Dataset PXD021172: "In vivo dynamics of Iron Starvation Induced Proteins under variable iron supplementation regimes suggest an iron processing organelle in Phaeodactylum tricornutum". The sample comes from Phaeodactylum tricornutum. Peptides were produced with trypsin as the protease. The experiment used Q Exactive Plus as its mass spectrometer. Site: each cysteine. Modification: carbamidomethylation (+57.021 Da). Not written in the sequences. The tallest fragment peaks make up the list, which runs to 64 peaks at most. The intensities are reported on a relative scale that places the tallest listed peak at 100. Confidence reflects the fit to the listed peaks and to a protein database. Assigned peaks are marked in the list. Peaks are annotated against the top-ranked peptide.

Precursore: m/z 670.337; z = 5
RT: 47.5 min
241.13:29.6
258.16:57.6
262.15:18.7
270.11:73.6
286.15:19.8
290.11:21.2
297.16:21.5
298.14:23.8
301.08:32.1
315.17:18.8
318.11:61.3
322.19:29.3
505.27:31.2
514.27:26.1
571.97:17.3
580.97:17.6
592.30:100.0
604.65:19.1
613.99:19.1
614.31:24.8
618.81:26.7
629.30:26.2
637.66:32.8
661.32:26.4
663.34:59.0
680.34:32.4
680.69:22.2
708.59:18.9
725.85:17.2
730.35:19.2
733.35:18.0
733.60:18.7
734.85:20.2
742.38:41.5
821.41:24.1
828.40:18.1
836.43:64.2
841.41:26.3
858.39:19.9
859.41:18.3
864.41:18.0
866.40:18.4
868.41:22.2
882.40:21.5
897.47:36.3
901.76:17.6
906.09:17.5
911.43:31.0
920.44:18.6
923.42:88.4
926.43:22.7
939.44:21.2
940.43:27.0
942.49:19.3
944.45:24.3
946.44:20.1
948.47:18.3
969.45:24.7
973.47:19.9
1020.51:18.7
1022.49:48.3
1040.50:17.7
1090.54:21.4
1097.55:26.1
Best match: no reliable match